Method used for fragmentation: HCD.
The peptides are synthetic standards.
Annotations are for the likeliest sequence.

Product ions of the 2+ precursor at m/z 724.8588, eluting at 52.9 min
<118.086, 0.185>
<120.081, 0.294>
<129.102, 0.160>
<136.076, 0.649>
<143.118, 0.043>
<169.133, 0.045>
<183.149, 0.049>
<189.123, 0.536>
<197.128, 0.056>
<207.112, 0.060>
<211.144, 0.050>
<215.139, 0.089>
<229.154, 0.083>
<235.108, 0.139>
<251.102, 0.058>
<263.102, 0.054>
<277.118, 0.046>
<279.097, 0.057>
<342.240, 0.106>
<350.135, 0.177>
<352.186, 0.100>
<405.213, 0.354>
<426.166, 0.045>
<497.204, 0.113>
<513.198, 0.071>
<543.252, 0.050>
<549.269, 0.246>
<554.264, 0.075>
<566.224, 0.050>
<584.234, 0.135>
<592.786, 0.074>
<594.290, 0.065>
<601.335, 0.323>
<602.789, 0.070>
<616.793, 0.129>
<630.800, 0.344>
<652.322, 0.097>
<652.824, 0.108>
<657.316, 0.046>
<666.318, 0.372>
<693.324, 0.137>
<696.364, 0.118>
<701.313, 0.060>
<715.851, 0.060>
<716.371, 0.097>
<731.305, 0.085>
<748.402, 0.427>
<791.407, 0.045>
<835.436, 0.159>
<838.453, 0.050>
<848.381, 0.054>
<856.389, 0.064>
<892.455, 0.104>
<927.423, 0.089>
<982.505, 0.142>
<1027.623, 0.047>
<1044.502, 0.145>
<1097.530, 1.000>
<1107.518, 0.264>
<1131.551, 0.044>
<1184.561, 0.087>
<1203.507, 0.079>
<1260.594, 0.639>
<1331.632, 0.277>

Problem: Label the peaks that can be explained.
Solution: 118.086 y1, 189.123 y2, 352.186 y3, 701.313 y6, 848.381 y7, 1044.502 y9, 405.213 b3, 601.335 b5, 748.402 b6, 835.436 b7, 982.505 b8, 1097.530 b9, 549.269 b9(2+), 1260.594 b10, 630.800 b10(2+), 1331.632 b11, 666.318 b11(2+), 657.316 b11-H2O(2+), 715.851 p-H2O(2+), 169.133 int PV-CO, 197.128 int PV, 207.112 int FS-CO, 235.108 int FS, 251.102 int DY-CO, 263.102 int FD, 277.118 int FE, 279.097 int DY, 350.135 int SFD, 426.166 int FDY, 497.204 int FSFD, 513.198 int SFDY, 693.324 int PVFSFD, 120.081 F immonium, 136.076 Y immonium

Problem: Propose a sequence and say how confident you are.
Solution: KFEPVFSFDYAV (99%)

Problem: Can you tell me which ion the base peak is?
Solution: What appears at m/z 1097.530 is b9, namely the first 9 residues (KFEPVFSFD), charge 1+.

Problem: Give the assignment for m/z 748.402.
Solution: m/z 748.402 is identified as b6, representing the first 6 residues (KFEPVF), charge 1+.